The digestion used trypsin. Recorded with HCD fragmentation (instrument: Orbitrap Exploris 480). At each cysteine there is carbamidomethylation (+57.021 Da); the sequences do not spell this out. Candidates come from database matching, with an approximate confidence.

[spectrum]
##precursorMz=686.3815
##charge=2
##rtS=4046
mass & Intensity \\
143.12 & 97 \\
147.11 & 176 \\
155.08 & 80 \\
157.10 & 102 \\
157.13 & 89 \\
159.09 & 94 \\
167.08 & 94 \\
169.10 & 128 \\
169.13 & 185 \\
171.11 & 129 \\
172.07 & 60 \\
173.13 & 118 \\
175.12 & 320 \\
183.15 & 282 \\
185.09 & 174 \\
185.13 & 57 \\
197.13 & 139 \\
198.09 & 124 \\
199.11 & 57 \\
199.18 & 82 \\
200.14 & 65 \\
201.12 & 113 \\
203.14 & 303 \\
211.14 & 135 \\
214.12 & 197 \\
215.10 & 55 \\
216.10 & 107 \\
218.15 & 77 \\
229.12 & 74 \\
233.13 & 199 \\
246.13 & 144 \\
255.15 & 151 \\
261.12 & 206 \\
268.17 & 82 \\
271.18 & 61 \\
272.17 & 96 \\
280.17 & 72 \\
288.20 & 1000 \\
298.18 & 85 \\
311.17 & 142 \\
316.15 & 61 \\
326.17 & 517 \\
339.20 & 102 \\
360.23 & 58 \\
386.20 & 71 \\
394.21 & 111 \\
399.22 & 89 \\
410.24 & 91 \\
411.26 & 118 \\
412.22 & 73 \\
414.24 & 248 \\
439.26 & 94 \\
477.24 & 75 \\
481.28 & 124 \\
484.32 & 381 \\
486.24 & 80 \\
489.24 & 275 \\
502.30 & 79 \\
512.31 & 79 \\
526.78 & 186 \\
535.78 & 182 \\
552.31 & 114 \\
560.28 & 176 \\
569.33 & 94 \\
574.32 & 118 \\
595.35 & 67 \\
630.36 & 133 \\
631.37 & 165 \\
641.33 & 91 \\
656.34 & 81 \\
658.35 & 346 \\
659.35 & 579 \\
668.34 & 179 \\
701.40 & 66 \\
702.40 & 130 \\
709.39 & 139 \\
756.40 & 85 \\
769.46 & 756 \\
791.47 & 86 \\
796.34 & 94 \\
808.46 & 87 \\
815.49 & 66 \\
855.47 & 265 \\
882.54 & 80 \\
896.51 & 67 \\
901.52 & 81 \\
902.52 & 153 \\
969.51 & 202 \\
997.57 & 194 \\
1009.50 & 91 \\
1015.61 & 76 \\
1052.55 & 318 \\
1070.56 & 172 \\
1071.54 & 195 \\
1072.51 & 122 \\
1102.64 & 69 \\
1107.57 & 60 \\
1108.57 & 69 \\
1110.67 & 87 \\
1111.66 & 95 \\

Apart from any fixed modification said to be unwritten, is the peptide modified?
Yes. Mods: oxidation on M6.

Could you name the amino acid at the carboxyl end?
Leucine or isoleucine, symbol L/I.

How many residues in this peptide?
Length: 13 residues.

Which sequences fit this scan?
VPTTLM(ox)PVNTVAL
Est. probability: 99%

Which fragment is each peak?
169.13: a2, 185.13: y2-H2O, 197.13: b2, 203.14: y2, 280.17: b3-H2O, 298.18: b3, 399.22: b4, 512.31: b5, 595.35: b6-CH4SO, 641.33: b6-H2O, 659.35: b6, 756.40: b7, 791.47: b8-CH4SO, 855.47: b8, 969.51: b9, 1052.55: b10-H2O, 1070.56: b10